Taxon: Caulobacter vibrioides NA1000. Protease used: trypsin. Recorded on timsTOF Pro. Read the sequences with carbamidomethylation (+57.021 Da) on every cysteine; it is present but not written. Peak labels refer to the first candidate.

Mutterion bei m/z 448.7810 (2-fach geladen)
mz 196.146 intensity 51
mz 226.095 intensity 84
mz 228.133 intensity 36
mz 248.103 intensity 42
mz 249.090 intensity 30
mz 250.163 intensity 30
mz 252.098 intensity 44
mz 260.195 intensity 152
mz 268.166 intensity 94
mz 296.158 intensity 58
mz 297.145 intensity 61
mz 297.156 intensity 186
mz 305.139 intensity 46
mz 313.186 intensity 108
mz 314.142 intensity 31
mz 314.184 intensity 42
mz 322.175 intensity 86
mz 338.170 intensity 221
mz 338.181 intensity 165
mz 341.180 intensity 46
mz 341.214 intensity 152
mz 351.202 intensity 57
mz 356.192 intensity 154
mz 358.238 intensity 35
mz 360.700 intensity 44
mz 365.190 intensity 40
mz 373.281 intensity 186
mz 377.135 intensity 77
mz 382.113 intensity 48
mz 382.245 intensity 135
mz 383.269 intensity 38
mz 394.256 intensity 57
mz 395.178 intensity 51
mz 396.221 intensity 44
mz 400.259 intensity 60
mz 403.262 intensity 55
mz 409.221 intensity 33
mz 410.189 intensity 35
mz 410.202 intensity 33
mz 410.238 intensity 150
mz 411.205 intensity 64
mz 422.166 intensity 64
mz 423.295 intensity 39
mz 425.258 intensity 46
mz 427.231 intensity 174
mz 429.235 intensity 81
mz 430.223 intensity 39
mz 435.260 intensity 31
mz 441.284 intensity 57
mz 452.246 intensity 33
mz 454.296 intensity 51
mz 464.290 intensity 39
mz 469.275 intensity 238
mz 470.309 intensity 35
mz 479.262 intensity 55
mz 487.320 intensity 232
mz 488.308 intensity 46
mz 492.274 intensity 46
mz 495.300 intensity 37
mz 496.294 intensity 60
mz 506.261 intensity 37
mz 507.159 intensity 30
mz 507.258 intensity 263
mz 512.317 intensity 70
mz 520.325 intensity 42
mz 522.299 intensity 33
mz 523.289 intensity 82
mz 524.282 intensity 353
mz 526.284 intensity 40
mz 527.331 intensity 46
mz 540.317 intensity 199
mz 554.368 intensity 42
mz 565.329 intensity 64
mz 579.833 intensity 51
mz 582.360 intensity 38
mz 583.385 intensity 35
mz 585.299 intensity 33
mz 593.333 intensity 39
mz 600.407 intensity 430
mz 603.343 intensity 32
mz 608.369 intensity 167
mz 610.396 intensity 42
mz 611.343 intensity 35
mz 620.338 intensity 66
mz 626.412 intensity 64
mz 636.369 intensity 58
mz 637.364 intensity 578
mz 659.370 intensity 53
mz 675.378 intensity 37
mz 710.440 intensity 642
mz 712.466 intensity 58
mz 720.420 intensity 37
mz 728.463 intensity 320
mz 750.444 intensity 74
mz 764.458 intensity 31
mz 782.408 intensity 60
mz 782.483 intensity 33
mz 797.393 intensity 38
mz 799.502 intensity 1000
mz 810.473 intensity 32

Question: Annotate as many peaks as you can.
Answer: y2 +LK at 260.20, y3 +I at 373.28, y4 +N at 487.32, y5 +L at 600.41, y6 +Q at 728.46, y7 +A at 799.50, y7^2 at 400.26, b3 +PAQ at 297.16, b4 +L at 410.24, b5 +N at 524.28, b6 +I at 637.36, b7 +L at 750.44, y5-NH3 at 583.39, y7-NH3 at 782.48, b5-NH3 at 507.26, b6-NH3 at 620.34, a4 at 382.25, int LN at 228.13, int AQL at 313.19, int LNI at 341.21, int QLN at 356.19, int AQLN at 427.23, int QLNI at 469.28

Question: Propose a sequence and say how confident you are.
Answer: PAQLNILK
Chance of being right: 0.99
Could also be: -